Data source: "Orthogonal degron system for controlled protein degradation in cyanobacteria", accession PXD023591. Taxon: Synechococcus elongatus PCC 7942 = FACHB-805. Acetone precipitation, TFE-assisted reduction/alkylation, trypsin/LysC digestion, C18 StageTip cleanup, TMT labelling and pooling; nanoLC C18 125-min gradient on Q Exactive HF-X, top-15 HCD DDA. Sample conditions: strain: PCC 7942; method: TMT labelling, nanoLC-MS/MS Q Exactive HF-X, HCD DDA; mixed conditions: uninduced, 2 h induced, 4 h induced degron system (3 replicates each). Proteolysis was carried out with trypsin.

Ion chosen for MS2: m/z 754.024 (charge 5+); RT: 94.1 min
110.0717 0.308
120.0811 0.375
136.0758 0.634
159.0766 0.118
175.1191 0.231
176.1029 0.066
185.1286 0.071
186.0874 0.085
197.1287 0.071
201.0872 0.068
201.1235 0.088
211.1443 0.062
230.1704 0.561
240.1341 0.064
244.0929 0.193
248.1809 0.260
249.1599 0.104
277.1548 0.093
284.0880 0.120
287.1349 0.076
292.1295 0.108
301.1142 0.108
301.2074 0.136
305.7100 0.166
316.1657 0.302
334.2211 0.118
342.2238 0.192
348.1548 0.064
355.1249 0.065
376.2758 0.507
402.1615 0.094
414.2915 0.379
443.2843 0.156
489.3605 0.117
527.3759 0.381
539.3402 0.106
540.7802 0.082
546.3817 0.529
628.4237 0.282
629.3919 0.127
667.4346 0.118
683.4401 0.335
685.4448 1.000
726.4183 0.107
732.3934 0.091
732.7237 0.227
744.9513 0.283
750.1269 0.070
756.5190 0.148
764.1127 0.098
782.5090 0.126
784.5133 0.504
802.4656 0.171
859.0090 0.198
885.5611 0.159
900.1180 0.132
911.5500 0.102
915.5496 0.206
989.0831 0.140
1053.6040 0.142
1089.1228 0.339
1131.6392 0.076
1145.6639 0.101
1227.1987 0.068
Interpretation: (+229.16)-ALITGVTGQDGAYLAEFLLDK(+229.16)GYEVHGIK(+229.16) [very strong, 99%]
Matched intensity: 80% | Bond coverage: 23 of 28
Peak labels:
110.0717 0.308 [immonium H]
120.0811 0.375 [immonium F]
136.0758 0.634 [immonium Y]
159.0766 0.118 [TG internal]
175.1191 0.231 [unknown]
176.1029 0.066 [unknown]
185.1286 0.071 [LA internal]
186.0874 0.085 [GQ internal]
197.1287 0.071 [unknown]
201.0872 0.068 [AE internal]
201.1235 0.088 [VT internal]
211.1443 0.062 [unknown]
230.1704 0.561 [whole tag]
240.1341 0.064 [unknown]
244.0929 0.193 [QD internal]
248.1809 0.260 [unknown]
249.1599 0.104 [YL-CO internal]
277.1548 0.093 [YL internal]
284.0880 0.120 [unknown]
287.1349 0.076 [TGQ internal]
292.1295 0.108 [GAY internal]
301.1142 0.108 [GQD internal]
301.2074 0.136 [b1]
305.7100 0.166 [unknown]
316.1657 0.302 [unknown]
334.2211 0.118 [unknown]
342.2238 0.192 [y4++]
348.1548 0.064 [AEF internal]
355.1249 0.065 [unknown]
376.2758 0.507 [y1]
402.1615 0.094 [TGQD internal]
414.2915 0.379 [b2]
443.2843 0.156 [unknown]
489.3605 0.117 [y2]
527.3759 0.381 [b3]
539.3402 0.106 [unknown]
540.7802 0.082 [unknown]
546.3817 0.529 [y3]
628.4237 0.282 [b4]
629.3919 0.127 [unknown]
667.4346 0.118 [b5-H2O]
683.4401 0.335 [y4]
685.4448 1.000 [b5]
726.4183 0.107 [y15+++]
732.3934 0.091 [unknown]
732.7237 0.227 [unknown]
744.9513 0.283 [y9++]
750.1269 0.070 [unknown]
756.5190 0.148 [a6]
764.1127 0.098 [y16+++]
782.5090 0.126 [y5]
784.5133 0.504 [b6]
802.4656 0.171 [y10++]
859.0090 0.198 [y11++]
885.5611 0.159 [b7]
900.1180 0.132 [unknown]
911.5500 0.102 [y6]
915.5496 0.206 [y12++]
989.0831 0.140 [y13++]
1053.6040 0.142 [y14++]
1089.1228 0.339 [y15++]
1131.6392 0.076 [y8]
1145.6639 0.101 [y16++]
1227.1987 0.068 [y17++]